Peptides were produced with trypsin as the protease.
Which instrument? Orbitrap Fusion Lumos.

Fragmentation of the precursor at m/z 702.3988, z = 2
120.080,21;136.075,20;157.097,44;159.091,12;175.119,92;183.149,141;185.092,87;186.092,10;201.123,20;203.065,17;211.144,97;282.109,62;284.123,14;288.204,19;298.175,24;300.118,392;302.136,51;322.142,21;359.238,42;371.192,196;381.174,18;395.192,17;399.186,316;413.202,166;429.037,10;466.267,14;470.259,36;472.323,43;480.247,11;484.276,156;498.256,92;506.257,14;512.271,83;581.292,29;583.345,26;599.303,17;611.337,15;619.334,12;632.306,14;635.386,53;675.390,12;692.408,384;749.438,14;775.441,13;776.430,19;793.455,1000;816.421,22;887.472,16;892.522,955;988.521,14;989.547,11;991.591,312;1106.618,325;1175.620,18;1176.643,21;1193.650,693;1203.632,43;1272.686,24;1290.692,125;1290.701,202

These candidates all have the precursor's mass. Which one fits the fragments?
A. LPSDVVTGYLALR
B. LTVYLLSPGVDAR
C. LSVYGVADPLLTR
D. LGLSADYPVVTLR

Option A: LPSDVVTGYLALR. The b and y ion matches total 17 for A, 2 for B, 4 for C and 3 for D.

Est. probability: 99%
Fragment ions: 175.119 [y1], 288.204 [y2], 359.238 [y3], 472.323 [y4], 635.386 [y5], 692.408 [y6], 793.455 [y7], 892.522 [y8], 991.591 [y9], 1106.618 [y10], 1193.650 [y11], 1290.701 [y12], 211.144 [b2], 298.175 [b3], 413.202 [b4], 512.271 [b5], 611.337 [b6], 775.441 [y7-18], 776.430 [y7-17], 1272.686 [y12-18], 395.192 [b4-18], 183.149 [a2], 484.276 [a5], 583.345 [a6], 157.097 [internal PS-28], 185.092 [internal PS], 201.123 [internal VT], 203.065 [internal SD], 282.109 [internal PSD-18], 284.123 [internal SDV-18], 300.118 [internal PSD], 302.136 [internal SDV], 322.142 [internal TGY], 399.186 [internal PSDV], 498.256 [internal PSDVV], 599.303 [internal PSDVVT], 136.075 [immonium Y]